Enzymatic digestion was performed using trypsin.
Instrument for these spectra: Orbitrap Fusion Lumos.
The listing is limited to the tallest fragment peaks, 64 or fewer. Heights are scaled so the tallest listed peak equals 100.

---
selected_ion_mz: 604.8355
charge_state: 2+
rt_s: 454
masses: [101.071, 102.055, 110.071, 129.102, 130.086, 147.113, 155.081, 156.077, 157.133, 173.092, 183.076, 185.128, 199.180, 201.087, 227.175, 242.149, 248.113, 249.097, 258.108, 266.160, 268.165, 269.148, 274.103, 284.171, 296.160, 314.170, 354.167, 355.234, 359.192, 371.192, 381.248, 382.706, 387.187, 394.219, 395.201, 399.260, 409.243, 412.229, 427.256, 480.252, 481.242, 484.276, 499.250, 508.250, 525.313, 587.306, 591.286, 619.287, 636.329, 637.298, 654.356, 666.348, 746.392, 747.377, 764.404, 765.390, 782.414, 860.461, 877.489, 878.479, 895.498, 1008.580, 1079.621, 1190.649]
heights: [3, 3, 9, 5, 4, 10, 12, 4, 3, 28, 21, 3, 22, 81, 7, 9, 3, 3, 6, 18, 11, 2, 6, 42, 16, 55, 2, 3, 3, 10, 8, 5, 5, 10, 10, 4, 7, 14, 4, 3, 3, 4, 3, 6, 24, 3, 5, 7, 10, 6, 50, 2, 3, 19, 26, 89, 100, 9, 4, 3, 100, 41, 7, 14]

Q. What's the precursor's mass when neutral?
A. Taking the proton mass 1.00728 off the m/z and then multiplying by 2 gives 1207.656 Da.

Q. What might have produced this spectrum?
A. EALIQELQHK
Posterior probability: 0.99

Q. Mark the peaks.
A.
782.414: y6
895.498: y7
765.390: y6-NH3
201.087: b2
314.170: b3
654.356: y5
284.171: y2
1008.580: y8
173.092: a2
764.404: y6-H2O
525.313: y4
199.180: internal LI-CO
183.076: b2-H2O
266.160: y2-H2O
296.160: b3-H2O
412.229: y3
147.113: y1
395.201: y3-NH3
371.192: internal IQE
394.219: y3-H2O
242.149: internal IQ
110.071: imm. H
1079.621: y9
227.175: internal LI
409.243: b4-H2O
258.108: internal QE
508.250: internal ELQH
382.706: y6-H2O^2+
129.102: y1-H2O
427.256: b4
484.276: internal LIQE
130.086: y1-NH3
877.489: y7-H2O
399.260: a4
355.234: internal LIQ
157.133: internal AL-CO
499.250: internal QELQ
878.479: y7-NH3
101.071: imm. Q
185.128: internal AL
102.055: a1
666.348: b6-H2O

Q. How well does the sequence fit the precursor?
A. Calculation gives m/z 604.8353, hence an error of +0.3 ppm.

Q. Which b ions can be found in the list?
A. b2, b3 and b4.